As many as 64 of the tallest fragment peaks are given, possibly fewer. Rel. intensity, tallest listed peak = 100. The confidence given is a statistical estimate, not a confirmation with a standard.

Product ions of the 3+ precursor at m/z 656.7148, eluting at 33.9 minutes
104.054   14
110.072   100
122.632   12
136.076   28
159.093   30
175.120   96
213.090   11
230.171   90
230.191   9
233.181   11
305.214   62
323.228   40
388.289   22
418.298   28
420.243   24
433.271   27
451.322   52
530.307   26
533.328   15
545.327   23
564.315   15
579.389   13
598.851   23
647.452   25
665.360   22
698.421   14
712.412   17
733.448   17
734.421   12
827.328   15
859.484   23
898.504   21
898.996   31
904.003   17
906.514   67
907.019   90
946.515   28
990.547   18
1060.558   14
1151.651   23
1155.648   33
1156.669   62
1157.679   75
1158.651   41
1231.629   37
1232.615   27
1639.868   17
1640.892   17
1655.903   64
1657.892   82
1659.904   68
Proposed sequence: (+304.21)-K(+304.21)GNNSSNIWALR
Assignment confidence: 0.99
PTMs: a TMTpro tag on the N-terminus and a TMTpro tag on K1; Mass error: +1.4 ppm; Matched intensity: 20%; Protein: Beta-adducin (Add2, Q9QYB8); Organism: Mus musculus; Precursor neutral mass: 1967.123 Da; Stretches of unproven order: G2-N3, N7-I8, W9-L11
Fragment ions: 175.120 -> y1 | 305.214 -> whole tag | 1231.629 -> y11 | 159.093 -> W immonium | 946.515 -> y8 | 545.327 -> y4 | 859.484 -> y7 | 598.851 -> b6^2 | 712.412 -> b8^2 | 1060.558 -> y9

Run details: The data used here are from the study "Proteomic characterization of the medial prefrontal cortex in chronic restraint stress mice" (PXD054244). Origin (species): Mus musculus. Sample conditions: material: medial prefrontal cortex. Digestion: trypsin. The mass spectrometer was Orbitrap Fusion Lumos.